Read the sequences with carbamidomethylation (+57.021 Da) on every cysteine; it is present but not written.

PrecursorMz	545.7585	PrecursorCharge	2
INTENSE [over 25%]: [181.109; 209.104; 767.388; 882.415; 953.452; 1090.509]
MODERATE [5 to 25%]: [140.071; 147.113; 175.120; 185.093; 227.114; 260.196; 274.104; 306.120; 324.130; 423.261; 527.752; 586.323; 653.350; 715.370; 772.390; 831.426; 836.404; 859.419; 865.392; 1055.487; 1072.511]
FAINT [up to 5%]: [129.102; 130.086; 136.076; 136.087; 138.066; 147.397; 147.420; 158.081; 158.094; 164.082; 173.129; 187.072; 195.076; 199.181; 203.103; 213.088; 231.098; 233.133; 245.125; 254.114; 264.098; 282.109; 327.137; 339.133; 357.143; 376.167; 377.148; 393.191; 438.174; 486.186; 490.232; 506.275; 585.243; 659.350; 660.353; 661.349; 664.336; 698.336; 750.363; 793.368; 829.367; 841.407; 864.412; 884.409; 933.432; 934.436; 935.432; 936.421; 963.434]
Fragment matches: 175.12 -> y1 +R | 393.19 -> y3 +MS | 506.28 -> y4 +I | 653.35 -> y5 +F | 767.39 -> y6 +N | 882.42 -> y7 +N[+0.9840] | 953.45 -> y8 +A | 209.10 -> b2 +HA | 324.13 -> b3 +N[+0.9840] | 438.17 -> b4 +N | 585.24 -> b5 +F | 829.37 -> b7 +IM | 158.09 -> y1-NH3 | 245.13 -> y2-NH3 | 376.17 -> y3-NH3 | 750.36 -> y6-NH3 | 864.41 -> y7-H2O | 865.39 -> y7-NH3 | 935.43 -> y8-H2O | 936.42 -> y8-NH3 | 306.12 -> b3-H2O | 181.11 -> a2 | 1090.51 -> parent | 187.07 -> int(AN[+0.9840]) | 377.15 -> int(N[+0.9840]NF) | 490.23 -> int(N[+0.9840]NFI)
Best hit: HAN[+0.9840]NFIMSR
Estimated confidence: confident
Elemental formula: C46H71N15O14S; Calculated monoisotopic mass: 1089.5026 Da; Error: -0.1 ppm; Intensity explained: 69%; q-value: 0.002; Protein: Cytochrome b-c1 complex subunit 2, mitochondrial-like (LOC113496410, A0A7E5VSY1); Residues: 87-95; Organism: Trichoplusia ni; Observed mass: 1089.502 Da; Order not shown by the fragments: none

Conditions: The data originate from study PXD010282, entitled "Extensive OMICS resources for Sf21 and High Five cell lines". The study covers Spodoptera frugiperda and Trichoplusia ni. Conditions of this sample: strain: High Five; material: cells; extract: tryptic peptides, high pH reversed-phase prefractionated; method: MaxQuant Andromeda peak list, HCD FTMS. Proteolytic enzyme: trypsin. Peaks come from MaxQuant's processed lists, in which most multiply charged fragments are given as 1+.